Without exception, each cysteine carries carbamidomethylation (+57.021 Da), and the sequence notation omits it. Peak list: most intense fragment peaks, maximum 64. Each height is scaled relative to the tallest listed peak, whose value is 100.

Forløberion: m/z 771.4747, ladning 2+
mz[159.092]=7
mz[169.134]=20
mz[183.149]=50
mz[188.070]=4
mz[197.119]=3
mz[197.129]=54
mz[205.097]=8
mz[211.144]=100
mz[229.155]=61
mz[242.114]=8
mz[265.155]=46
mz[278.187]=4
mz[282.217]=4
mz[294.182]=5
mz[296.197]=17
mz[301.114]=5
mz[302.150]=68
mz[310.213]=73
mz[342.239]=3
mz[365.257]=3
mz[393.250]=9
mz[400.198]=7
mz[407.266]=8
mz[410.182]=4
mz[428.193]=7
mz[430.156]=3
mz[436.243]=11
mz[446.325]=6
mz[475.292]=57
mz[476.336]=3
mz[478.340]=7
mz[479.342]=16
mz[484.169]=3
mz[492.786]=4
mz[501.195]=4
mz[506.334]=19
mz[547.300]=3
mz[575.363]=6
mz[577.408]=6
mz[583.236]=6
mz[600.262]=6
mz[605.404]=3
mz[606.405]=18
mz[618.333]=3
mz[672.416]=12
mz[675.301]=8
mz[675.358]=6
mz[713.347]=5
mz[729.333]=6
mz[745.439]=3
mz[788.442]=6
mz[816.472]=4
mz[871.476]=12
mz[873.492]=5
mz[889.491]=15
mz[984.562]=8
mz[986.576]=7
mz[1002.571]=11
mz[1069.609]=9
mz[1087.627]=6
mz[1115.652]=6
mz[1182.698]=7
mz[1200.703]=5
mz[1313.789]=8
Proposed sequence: VVPVVGGHAGITIIPL, probability 99%
Precursor mass error: +0.5 ppm
Matched intensity: 28%
Bond coverage: 9 of 15
Protein: Malate dehydrogenase, mitochondrial (mdh-2, O02640)
Observed mass: 1540.935 Da
Cleavage: one end was not made by the enzyme
Interpreted peaks: 229.155 y2; 342.239 y3; 672.416 y14 2+; 296.197 b3; 745.439 b8; 816.472 b9; 873.492 b10; 986.576 b11; 1087.627 b12; 1200.703 b13; 1313.789 b14; 211.144 y2-H2O; 278.187 b3-H2O; 1069.609 b12-H2O; 1182.698 b13-H2O

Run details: Organism(s): Caenorhabditis elegans. Conditions of this sample: strain: syp-4::ha(ie29); gfp::cosa-1(meIs8); genotype: HA-tagged SYP-4, GFP-tagged COSA-1; material: meiotic nuclei from germline; time: young adult (48 hours after L1); medium: peptone-enriched nematode growth medium with E. coli OP50; treatment: bait: anti-HA antibody (SYP-4::HA); extract: anti-HA immunoprecipitation, in-gel digestion. Digest: chymotrypsin.